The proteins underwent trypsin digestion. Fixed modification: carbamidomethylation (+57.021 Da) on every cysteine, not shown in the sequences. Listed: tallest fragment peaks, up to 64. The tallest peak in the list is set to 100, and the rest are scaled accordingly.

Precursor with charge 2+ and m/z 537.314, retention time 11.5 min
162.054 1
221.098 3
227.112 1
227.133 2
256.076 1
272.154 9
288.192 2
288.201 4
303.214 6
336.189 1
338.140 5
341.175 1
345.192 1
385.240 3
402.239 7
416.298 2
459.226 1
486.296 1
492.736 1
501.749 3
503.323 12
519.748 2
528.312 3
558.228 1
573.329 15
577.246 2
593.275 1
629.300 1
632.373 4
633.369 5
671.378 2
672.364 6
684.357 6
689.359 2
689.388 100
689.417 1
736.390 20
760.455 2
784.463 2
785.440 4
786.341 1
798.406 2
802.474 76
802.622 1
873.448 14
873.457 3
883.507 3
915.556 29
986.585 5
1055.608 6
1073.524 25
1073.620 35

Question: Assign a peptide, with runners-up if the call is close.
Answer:
* SAIIGESIKR (0.99)

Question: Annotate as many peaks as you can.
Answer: 272.154: b3, 303.214: y2, 336.189: y6-H2O++, 345.192: y6++, 385.240: b4, 416.298: y3, 486.296: y4-NH3, 503.323: y4, 528.312: precursor-H2O++, 632.373: y5, 671.378: y6-H2O, 672.364: y6-NH3, 689.388: y6, 784.463: y7-H2O, 785.440: y7-NH3, 802.474: y7, 915.556: y8, 986.585: y9, 1073.620: precursor